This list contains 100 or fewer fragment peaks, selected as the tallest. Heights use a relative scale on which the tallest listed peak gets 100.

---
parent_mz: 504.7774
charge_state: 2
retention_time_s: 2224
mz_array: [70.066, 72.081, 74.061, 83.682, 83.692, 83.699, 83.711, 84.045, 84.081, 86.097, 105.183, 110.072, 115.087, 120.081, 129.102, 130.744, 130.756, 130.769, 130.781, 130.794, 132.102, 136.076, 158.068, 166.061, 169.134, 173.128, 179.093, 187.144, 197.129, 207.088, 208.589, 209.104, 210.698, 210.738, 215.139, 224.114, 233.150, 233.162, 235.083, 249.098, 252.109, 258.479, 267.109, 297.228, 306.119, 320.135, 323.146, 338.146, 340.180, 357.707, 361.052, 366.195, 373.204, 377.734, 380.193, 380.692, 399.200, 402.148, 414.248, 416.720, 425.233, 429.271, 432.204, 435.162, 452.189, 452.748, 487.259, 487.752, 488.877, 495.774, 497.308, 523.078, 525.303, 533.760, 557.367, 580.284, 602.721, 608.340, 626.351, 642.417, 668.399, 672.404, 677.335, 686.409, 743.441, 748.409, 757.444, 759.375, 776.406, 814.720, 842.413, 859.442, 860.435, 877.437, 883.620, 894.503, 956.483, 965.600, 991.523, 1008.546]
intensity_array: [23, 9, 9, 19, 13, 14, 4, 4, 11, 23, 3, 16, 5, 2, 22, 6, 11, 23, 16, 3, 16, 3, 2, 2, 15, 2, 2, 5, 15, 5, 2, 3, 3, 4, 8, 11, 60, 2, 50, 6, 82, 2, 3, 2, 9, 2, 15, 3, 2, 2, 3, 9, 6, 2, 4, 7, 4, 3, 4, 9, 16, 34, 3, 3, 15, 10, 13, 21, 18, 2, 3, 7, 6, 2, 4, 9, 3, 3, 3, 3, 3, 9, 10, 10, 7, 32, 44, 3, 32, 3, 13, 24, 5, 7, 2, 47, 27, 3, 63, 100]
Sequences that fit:
1. NHAEKPVTL (prob. 99%)
Mods: none; Calculated monoisotopic mass: 1007.5400 Da; Bond coverage: 8 of 8; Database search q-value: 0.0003; Protein: Very large A-kinase anchor protein (CRYBG3, Q68DQ2); Organism: Homo sapiens; Residues the ladder does not order: none
Peak labels: 132.102 = y1, 233.150 = y2, 429.271 = y4, 557.367 = y5, 686.409 = y6, 757.444 = y7, 894.503 = y8, 252.109 = b2, 323.146 = b3, 452.189 = b4, 580.284 = b5, 677.335 = b6, 776.406 = b7, 215.139 = y2-H2O, 668.399 = y6-H2O, 235.083 = b2-NH3, 306.119 = b3-NH3, 435.162 = b4-NH3, 759.375 = b7-NH3, 380.193 = b7-NH3++, 859.442 = b8-H2O, 860.435 = b8-NH3, 224.114 = a2, 748.409 = a7, 495.774 = precursor-H2O++, 1008.546 = precursor, 169.134 = int(PV-CO), 197.129 = int(PV), 209.104 = int(HA), 320.135 = int(HAE-H2O), 338.146 = int(HAE), 70.066 = immonium P, 72.081 = immonium V, 74.061 = immonium T, 84.045 = immonium E-H2O, 84.081 = immonium K-NH3, 86.097 = immonium L/I, 110.072 = immonium H

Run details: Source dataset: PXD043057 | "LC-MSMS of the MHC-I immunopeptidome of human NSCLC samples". Sample species: Homo sapiens. The sample: material: lung tumor tissue; clinical group: non-small cell lung carcinoma; extract: MHC class I immunoprecipitation (W6/32), eluted peptides. Digestion: none; peptides measured without protease treatment. Analysis was carried out on orbitrap.